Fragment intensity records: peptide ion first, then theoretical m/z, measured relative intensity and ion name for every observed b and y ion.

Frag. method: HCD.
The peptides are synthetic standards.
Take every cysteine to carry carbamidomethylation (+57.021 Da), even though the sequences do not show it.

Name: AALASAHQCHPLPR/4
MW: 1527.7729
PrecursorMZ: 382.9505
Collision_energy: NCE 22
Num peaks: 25
143.08 300 b2
175.12 20 y1
241.66 200 y4(2+)
256.17 60 b3
272.17 110 y2
348.84 90 y8(3+)
372.52 50 y9(3+)
385.26 30 y3
390.20 30 y6(2+)
401.53 350 y10(3+)
419.88 20 b12(3+)
425.21 899 y11(3+)
454.23 50 y7(2+)
462.91 999 y12(3+)
482.31 370 y4
486.59 430 y13(3+)
522.76 300 y8(2+)
558.28 170 y9(2+)
601.80 899 y10(2+)
619.37 30 y5
629.31 30 b12(2+)
637.31 839 y11(2+)
693.86 20 y12(2+)
779.40 40 y6
907.46 60 y7

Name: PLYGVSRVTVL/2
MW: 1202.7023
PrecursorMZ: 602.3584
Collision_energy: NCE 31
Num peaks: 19
132.10 30 y1
211.14 599 b2
231.17 40 y2
374.21 110 b3
387.22 20 b7(2+)
431.23 40 b4
436.75 30 b8(2+)
487.28 150 b9(2+)
530.30 30 b5
536.81 60 b10(2+)
587.39 20 y5
674.42 140 y6
773.49 70 y7
830.51 440 y8
872.50 30 b8
973.55 70 b9
993.57 999 y9
1072.61 30 b10
1106.66 170 y10

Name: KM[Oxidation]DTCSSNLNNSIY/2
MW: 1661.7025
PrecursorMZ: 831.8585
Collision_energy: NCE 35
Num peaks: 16
182.08 599 y1
276.14 200 b2
295.17 441 y2
391.16 231 b3
470.68 137 b8(2+)
492.21 252 b4
527.22 704 b9(2+)
641.26 326 b11(2+)
652.24 420 b5
684.78 399 b12(2+)
739.27 358 b6
826.31 358 b7
940.35 999 b8
1053.43 547 b9
1167.48 284 b10
1368.55 74 b12

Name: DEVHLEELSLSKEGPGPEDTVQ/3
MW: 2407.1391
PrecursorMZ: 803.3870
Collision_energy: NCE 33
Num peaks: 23
147.08 999 y1
245.08 90 b2
246.14 140 y2
481.20 280 b4
526.75 30 b9(2+)
594.29 180 b5
622.29 50 y12(2+)
688.31 20 y6
723.33 160 b6
755.38 40 b13(2+)
783.89 20 b14(2+)
842.39 50 y8
843.42 20 y16(2+)
852.37 270 b7
860.92 30 b16(2+)
899.41 40 y9
965.46 160 b8
973.97 30 b18(2+)
1031.48 50 b19(2+)
1052.49 80 b9
1082.54 30 y20(2+)
1243.58 20 y12
1252.61 40 b11

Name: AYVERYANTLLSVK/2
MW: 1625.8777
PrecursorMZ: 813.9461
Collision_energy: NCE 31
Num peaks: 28
147.11 799 y1
235.11 250 b2
246.18 539 y2
333.21 999 y3
334.18 80 b3
446.30 420 y4
484.24 70 b8(2+)
534.76 619 b9(2+)
559.38 90 y5
591.30 310 b10(2+)
619.32 110 b5
647.36 20 y11(2+)
647.84 110 b11(2+)
660.43 80 y6
691.36 170 b12(2+)
696.90 70 y12(2+)
774.47 90 y7
782.38 120 b6
845.51 60 y8
853.42 180 b7
967.46 200 b8
1008.57 100 y9
1068.51 669 b9
1181.59 799 b10
1293.72 30 y11
1294.68 659 b11
1381.71 450 b12
1480.78 330 b13

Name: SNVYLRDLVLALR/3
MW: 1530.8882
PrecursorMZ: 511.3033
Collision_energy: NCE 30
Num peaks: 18
175.12 80 y1
202.08 500 b2
236.67 30 y4(2+)
288.20 40 y2
301.15 80 b3
359.24 180 y3
472.32 420 y4
478.31 90 y8(2+)
534.85 380 y9(2+)
571.39 150 y5
616.38 999 y10(2+)
665.91 769 y11(2+)
684.48 20 y6
722.94 80 y12(2+)
799.50 30 y7
848.43 40 b7
961.51 60 b8
1060.58 20 b9

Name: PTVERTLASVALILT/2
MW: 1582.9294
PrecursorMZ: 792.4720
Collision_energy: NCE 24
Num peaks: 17
233.15 80 y2
346.23 20 y3
459.32 10 y4
478.26 20 b9(2+)
527.80 80 b10(2+)
530.35 10 y5
563.32 779 b11(2+)
619.86 999 b12(2+)
676.40 519 b13(2+)
732.94 130 b14(2+)
797.45 20 b7
868.49 30 b8
955.52 20 b9
1054.59 40 b10
1125.63 80 b11
1238.71 140 b12
1351.79 70 b13

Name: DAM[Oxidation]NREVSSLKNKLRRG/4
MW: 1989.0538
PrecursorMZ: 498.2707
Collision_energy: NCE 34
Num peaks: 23
187.07 229 b2
232.14 10 y2
302.63 31 b5(2+)
328.89 10 y8(3+)
334.11 31 b3
357.90 42 y9(3+)
367.15 73 b6(2+)
372.24 42 y6(2+)
386.91 83 y10(3+)
416.68 10 b7(2+)
419.93 21 y11(3+)
436.28 135 y7(2+)
492.82 156 y8(2+)
514.98 62 y13(3+)
536.34 343 y9(2+)
552.99 489 y14(3+)
579.86 999 y10(2+)
602.00 718 y15(3+)
604.25 21 b5
625.68 83 y16(3+)
693.91 52 y12(2+)
733.29 104 b6
832.36 21 b7

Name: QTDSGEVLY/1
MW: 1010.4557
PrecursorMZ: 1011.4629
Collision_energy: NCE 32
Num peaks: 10
182.08 54 y1
230.11 363 b2
295.17 218 y2
345.14 327 b3
394.23 36 y3
432.17 182 b4
489.19 236 b5
618.24 999 b6
717.30 545 b7
830.39 127 b8

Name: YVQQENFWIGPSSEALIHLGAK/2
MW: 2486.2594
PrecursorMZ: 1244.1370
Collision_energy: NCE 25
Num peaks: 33
263.14 30 b2
275.17 90 y3
388.26 90 y4
391.20 70 b3
519.26 30 b4
525.31 230 y5
638.40 70 y6
648.30 90 b5
751.48 40 y7
762.34 50 b6
789.94 20 y15(2+)
822.52 40 y8
909.41 180 b7
920.49 20 y17(2+)
951.56 20 y9
985.01 20 y18(2+)
1049.04 40 y19(2+)
1095.49 180 b8
1113.07 100 y20(2+)
1125.63 20 y11
1162.61 30 y21(2+)
1171.08 20 b21(2+)
1208.57 280 b9
1222.68 230 y12
1265.59 80 b10
1279.70 999 y13
1392.78 280 y14
1578.86 190 y15
1665.75 30 b14
1725.93 40 y16
1839.98 40 y17
1962.96 20 b17
1969.02 20 y18

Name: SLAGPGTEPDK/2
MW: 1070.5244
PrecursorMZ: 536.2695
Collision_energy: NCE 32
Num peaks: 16
147.11 140 y1
201.12 979 b2
262.14 20 y2
272.16 180 b3
295.15 50 y5(2+)
329.18 60 b4
359.19 559 y3
372.18 639 y7(2+)
400.69 150 y8(2+)
436.21 20 y9(2+)
488.24 60 y4
589.28 60 y5
646.30 170 y6
743.36 659 y7
800.38 779 y8
871.42 999 y9

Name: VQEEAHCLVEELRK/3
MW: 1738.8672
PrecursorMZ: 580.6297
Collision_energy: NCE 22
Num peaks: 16
228.13 250 b2
357.18 40 b3
427.68 10 b7(2+)
484.22 30 b8(2+)
533.75 20 b9(2+)
545.34 10 y4
592.32 30 y9(2+)
627.83 60 y10(2+)
662.80 10 b11(2+)
674.38 60 y5
692.36 110 y11(2+)
756.88 999 y12(2+)
773.45 30 y6
797.39 20 b13(2+)
820.91 130 y13(2+)
967.43 10 b8